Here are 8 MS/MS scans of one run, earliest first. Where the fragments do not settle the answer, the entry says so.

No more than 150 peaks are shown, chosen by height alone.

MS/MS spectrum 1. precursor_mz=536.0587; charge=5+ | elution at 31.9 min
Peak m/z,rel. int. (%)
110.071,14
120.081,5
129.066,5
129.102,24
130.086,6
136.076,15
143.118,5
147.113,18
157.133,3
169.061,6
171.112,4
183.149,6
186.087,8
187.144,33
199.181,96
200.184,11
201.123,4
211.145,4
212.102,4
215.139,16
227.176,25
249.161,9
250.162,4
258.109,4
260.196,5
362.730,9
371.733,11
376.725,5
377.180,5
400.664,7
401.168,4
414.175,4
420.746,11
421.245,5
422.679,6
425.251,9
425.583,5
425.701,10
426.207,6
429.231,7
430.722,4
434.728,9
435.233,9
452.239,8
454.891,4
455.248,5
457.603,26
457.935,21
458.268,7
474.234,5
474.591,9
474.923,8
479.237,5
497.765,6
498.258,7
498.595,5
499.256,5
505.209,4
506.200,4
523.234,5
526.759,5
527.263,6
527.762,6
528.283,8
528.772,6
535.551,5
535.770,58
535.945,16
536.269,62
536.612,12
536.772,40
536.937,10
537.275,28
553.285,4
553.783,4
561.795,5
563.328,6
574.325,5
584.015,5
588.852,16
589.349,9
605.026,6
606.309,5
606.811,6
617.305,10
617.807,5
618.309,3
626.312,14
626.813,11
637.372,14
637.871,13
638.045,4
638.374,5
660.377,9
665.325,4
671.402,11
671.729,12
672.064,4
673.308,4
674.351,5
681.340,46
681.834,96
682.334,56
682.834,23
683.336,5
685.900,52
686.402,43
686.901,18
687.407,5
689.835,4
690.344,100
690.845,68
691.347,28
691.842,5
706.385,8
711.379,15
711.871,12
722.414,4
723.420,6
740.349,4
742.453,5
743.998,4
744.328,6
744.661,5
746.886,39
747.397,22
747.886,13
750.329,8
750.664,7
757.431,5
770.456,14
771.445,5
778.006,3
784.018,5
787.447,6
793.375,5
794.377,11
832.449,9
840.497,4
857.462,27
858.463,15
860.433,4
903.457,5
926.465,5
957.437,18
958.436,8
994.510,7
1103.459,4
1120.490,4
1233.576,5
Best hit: unidentified

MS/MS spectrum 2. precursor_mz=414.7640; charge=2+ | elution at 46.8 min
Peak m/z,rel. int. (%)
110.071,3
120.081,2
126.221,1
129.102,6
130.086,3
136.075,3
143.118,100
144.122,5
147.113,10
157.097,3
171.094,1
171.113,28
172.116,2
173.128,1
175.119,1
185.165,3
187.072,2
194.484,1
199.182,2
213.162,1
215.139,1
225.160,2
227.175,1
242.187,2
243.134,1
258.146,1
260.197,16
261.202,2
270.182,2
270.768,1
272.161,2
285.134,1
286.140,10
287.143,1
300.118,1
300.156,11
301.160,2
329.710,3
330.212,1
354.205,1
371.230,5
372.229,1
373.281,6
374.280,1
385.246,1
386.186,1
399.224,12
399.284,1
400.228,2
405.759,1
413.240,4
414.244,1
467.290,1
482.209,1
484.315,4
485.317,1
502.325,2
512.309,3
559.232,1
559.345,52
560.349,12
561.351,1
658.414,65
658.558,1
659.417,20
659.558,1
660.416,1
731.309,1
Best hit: GLVGEIIK
How sure: 90%
Peaks accounted for: 147.113 is y1 +K, 260.197 is y2 +I, 373.281 is y3 +I, 502.325 is y4 +E, 559.345 is y5 +G, 658.414 is y6 +V, 329.710 is y6^2, 171.113 is b2 +GL, 270.182 is b3 +V, 129.102 is y1-H2O, 130.086 is y1-NH3, 484.315 is y4-H2O, 143.118 is a2, 242.187 is a3, 405.759 is prec-H2O^2, 157.097 is internal-VG, 185.165 is internal-LV-CO, 187.072 is internal-GE, 199.182 is internal-II-CO, 213.162 is internal-LV, 215.139 is internal-EI-CO, 227.175 is internal-II, 243.134 is internal-EI, 286.140 is internal-VGE, 300.156 is internal-GEI, 399.224 is internal-LVGE, 413.240 is internal-GEII, 144.122 is a2 M+1, 172.116 is b2 M+1, 261.202 is y2 M+1, 287.143 is internal-VGE M+1, 301.160 is internal-GEI M+1, 330.212 is y6^2 M+1, 400.228 is internal-LVGE M+1, 414.244 is internal-GEII M+1, 485.317 is y4-H2O M+1, 560.349 is y5 M+1, 561.351 is y5 M+2, 659.417 is y6 M+1, 660.416 is y6 M+2

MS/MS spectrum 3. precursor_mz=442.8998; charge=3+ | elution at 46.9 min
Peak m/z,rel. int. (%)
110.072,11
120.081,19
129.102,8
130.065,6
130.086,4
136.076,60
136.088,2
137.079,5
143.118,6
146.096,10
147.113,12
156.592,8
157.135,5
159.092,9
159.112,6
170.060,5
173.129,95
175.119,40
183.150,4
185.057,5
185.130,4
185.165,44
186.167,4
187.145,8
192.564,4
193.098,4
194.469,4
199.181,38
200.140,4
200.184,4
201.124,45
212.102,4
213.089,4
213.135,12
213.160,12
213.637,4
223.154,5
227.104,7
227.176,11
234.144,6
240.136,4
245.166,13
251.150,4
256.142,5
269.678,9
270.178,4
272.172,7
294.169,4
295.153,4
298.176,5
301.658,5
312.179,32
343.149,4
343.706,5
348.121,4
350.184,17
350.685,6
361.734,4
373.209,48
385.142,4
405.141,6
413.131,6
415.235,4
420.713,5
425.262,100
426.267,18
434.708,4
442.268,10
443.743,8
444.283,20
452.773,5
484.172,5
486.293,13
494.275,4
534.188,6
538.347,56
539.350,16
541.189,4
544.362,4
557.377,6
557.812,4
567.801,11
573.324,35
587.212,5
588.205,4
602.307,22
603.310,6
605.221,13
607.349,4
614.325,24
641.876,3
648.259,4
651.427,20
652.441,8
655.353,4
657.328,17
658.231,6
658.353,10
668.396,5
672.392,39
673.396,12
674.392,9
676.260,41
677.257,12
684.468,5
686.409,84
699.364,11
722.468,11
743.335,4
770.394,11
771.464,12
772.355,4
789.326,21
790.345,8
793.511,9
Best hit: not identified

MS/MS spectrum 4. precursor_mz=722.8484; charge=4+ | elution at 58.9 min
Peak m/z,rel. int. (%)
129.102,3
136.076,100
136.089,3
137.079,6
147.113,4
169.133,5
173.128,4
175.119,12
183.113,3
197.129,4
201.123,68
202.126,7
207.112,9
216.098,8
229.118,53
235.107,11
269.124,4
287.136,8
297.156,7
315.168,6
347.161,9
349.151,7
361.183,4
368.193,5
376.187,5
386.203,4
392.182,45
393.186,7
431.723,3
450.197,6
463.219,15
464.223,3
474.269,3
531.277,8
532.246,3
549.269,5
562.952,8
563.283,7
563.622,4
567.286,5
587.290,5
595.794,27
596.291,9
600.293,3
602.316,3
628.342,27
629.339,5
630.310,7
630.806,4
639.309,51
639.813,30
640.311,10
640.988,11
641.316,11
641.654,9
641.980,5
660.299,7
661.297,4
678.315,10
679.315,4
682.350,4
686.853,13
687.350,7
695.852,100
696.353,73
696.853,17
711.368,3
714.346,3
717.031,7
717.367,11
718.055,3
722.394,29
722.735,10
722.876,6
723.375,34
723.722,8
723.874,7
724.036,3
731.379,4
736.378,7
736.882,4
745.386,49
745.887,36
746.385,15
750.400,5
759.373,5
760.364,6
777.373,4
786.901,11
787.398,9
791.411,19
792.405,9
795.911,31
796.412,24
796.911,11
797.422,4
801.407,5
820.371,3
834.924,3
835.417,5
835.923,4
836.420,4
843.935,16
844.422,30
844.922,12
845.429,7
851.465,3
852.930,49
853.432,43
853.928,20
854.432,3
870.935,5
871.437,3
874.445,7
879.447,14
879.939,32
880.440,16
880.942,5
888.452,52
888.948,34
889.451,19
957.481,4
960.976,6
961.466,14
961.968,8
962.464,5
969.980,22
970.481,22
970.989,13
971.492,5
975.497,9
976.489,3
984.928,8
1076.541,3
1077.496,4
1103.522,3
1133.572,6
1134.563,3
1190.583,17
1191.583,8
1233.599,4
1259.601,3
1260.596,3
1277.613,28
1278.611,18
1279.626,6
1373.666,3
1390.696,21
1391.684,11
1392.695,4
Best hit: unidentified

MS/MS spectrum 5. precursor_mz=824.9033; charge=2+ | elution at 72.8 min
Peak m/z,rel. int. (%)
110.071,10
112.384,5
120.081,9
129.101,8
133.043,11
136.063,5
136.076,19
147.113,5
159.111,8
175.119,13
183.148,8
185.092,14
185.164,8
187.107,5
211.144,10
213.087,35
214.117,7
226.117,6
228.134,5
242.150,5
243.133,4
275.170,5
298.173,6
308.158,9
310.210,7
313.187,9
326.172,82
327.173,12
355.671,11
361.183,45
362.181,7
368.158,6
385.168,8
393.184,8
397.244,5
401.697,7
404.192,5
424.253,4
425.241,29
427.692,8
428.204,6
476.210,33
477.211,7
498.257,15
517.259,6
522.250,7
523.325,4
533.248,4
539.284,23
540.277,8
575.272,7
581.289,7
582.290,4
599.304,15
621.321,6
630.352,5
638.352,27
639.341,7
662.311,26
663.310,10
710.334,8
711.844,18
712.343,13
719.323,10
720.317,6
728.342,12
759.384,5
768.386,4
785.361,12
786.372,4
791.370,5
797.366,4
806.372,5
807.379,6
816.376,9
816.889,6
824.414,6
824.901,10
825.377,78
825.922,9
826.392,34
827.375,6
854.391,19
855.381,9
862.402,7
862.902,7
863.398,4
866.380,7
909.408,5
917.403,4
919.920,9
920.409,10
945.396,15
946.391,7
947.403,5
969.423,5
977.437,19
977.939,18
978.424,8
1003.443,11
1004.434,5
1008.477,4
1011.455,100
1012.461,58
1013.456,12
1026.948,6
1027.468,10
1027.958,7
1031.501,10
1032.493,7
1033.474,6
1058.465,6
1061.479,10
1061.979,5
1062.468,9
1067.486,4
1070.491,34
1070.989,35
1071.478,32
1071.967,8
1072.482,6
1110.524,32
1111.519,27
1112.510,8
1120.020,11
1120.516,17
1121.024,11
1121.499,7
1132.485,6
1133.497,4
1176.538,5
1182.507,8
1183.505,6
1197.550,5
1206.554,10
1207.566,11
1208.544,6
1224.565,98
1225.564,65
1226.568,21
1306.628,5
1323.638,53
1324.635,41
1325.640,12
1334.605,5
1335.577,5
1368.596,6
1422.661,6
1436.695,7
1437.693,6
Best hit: unidentified

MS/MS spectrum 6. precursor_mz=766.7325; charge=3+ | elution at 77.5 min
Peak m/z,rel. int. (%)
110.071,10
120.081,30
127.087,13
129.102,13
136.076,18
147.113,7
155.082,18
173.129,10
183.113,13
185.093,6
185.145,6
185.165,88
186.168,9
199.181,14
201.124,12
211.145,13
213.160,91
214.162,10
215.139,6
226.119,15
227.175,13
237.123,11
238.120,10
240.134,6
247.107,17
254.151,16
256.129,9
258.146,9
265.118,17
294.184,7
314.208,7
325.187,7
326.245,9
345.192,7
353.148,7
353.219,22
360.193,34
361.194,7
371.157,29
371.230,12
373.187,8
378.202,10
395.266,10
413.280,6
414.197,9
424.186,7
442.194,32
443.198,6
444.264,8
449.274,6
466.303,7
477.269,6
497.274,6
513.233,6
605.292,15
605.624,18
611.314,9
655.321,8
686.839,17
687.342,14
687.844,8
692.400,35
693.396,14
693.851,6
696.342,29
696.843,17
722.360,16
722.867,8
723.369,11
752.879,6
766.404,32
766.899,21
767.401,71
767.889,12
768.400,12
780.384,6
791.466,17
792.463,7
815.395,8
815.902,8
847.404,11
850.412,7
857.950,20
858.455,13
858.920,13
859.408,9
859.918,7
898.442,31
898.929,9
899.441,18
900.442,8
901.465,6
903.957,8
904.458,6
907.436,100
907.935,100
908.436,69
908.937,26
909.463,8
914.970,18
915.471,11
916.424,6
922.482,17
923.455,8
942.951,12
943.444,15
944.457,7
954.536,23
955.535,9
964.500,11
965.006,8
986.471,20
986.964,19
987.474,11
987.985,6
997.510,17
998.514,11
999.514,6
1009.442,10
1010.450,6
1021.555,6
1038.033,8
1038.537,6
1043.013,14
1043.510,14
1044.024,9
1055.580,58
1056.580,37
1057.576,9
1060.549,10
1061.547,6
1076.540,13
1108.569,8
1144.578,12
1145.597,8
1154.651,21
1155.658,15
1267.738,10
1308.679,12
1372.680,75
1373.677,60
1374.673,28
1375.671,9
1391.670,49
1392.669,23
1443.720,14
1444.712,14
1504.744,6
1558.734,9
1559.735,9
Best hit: unassigned

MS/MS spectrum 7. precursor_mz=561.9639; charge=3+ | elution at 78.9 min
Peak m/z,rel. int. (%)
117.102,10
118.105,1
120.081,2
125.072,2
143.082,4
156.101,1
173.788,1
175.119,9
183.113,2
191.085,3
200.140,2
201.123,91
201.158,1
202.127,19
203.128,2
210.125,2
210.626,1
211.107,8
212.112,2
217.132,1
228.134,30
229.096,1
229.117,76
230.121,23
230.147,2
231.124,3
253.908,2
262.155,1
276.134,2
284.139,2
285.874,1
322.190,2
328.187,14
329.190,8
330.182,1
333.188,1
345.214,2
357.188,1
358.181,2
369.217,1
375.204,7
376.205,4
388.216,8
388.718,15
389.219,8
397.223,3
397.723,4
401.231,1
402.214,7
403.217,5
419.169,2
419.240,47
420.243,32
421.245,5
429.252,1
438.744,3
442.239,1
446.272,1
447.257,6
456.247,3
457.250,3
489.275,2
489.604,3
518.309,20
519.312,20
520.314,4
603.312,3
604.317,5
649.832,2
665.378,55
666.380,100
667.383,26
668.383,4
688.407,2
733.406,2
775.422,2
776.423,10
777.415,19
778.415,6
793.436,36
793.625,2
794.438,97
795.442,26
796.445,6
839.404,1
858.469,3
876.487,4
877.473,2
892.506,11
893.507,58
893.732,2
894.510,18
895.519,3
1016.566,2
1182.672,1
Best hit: unassigned
A peptide near this m/z would explain some peaks: DIVQFVPFR (2+), giving 175.119 is y1, 229.117 is b2, 328.187 is b3, 419.240 is y3, 456.247 is b4, 518.309 is y4, 603.312 is b5, 665.378 is y5, 793.436 is y6, 892.506 is y7

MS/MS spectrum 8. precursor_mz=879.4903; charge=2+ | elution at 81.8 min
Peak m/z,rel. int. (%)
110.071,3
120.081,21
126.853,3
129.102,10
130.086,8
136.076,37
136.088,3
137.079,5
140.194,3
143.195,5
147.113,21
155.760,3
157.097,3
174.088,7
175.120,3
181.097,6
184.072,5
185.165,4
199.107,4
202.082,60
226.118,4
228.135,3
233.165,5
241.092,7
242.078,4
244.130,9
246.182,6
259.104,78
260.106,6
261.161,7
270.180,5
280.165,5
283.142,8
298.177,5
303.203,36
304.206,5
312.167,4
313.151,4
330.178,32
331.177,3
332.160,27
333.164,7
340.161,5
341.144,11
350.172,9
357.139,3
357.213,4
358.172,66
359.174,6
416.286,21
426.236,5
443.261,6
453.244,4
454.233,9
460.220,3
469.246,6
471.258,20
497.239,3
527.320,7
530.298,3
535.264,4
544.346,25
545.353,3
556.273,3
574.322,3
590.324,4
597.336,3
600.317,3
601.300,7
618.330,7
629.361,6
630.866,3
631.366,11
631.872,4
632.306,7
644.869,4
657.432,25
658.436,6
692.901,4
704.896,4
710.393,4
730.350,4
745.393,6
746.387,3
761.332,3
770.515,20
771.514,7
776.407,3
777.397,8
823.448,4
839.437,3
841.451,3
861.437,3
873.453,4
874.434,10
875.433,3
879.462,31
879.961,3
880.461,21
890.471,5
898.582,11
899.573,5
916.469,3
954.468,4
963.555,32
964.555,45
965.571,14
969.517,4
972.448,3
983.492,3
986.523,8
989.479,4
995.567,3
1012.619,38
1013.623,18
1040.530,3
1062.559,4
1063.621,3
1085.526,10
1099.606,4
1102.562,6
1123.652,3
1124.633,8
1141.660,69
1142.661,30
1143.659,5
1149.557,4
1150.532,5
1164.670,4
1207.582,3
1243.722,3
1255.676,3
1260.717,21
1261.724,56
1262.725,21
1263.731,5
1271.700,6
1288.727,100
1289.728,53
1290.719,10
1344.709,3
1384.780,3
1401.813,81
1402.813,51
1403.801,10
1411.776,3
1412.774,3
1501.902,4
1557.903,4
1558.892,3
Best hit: FPELFAQFKSFLGVK
How sure: 30%
Peaks accounted for: 147.113 is y1 +K, 246.182 is y2 +V, 303.203 is y3 +G, 416.286 is y4 +L, 1124.633 is y10, 1271.700 is y11 +F, 692.901 is y12^2 +L, 129.102 is y1-H2O, 130.086 is y1-NH3, 469.246 is b4-H2O, 120.081 is immonium F, 304.206 is y3 M+1

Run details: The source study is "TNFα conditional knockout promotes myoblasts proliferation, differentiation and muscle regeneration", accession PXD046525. Species sampled: Mus musculus. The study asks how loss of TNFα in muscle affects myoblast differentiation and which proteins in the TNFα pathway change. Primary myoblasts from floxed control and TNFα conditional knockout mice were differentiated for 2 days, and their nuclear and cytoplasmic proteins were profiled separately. Recorded for this sample: material: primary myoblasts; genotype: floxed control (Tnf flox); time: 2 days differentiation; extract: nuclear protein fraction. The peptides come from proteins digested with trypsin. MS2 spectra: HCD, acquired on Orbitrap Exploris 480.